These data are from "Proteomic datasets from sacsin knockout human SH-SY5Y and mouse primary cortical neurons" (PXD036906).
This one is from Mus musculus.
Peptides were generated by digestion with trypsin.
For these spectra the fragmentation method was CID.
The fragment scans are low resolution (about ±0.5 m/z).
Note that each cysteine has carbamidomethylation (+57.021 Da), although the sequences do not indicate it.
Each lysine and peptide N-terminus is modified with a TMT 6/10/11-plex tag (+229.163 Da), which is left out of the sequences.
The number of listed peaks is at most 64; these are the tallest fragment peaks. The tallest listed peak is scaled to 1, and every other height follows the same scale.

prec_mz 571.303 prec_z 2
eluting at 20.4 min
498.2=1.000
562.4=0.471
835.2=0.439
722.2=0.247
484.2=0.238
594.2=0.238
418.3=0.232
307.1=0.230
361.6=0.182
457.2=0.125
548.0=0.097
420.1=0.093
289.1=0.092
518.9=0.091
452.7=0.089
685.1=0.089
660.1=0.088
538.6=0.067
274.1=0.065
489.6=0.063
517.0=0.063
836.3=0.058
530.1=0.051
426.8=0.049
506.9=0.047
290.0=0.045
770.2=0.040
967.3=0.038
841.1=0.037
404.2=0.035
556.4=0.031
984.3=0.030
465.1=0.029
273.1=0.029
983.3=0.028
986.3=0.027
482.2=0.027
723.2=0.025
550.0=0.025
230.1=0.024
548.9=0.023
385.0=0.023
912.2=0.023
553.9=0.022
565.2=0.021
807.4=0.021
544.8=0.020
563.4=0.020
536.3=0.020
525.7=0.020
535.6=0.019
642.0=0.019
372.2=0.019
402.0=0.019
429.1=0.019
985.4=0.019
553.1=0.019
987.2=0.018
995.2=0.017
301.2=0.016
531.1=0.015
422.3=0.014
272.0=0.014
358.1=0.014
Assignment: GAVHQLCQ
Estimated probability: 0.99
Mods: only the fixed ones; Molecular formula: C45[13C]4H81N14[15N]O14S; Calculated mass: 1140.5913 Da; Bond coverage: 5 of 7; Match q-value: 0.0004; Organism: Mus musculus
Fragment annotation: 307.1 is y2 +CQ, 420.1 is y3 +L, 548.0 is y4 +Q, 685.1 is y5 +H, 457.2 is b3 +GAV, 594.2 is b4 +H, 722.2 is b5 +Q, 361.6 is b5^2+, 835.2 is b6 +L, 418.3 is b6^2+, 498.2 is b7^2+ +C, 562.4 is parent-H2O^2+, 548.9 is y4 M+1, 723.2 is b5 M+1, 836.3 is b6 M+1